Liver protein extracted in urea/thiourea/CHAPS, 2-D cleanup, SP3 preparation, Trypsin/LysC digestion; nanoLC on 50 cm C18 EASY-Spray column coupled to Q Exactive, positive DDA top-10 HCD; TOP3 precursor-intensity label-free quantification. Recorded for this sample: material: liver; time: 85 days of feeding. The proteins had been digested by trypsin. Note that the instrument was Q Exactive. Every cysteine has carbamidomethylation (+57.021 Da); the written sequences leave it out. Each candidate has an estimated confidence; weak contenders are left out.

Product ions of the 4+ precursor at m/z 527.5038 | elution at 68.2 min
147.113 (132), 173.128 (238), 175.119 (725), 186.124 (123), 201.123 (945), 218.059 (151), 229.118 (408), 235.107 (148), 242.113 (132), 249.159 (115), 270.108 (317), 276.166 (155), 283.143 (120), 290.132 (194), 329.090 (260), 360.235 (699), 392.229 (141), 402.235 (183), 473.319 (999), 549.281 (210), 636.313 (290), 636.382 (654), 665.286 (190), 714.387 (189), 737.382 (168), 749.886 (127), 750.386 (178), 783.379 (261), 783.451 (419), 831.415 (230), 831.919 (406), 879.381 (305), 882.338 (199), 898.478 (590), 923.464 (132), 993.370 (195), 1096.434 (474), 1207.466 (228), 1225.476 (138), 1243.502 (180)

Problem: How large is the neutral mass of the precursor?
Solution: 2105.986 Da, obtained as 4 × (m/z − 1.00728).

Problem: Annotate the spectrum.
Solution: 175.119 (y(1)+); 360.235 (y(3)+); 473.319 (y(4)+); 636.382 (y(5)+); 783.451 (y(6)+); 392.229 (y(6)++); 898.478 (y(7)+); 749.886 (y(12)++); 831.415 (y(13)++); 229.118 (b(2)+); 201.123 (a(2)+); 186.124 (GK internal); 218.059 (GC internal); 750.386 (y(12)++ isotope); 831.919 (y(13)++ isotope)

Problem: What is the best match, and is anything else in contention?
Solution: VEGCYTRDEVDFYLGKR (confident, 99%)

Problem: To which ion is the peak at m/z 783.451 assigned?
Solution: m/z 783.451 is y(6)+: the last 6 residues (FYLGKR), charge 1+.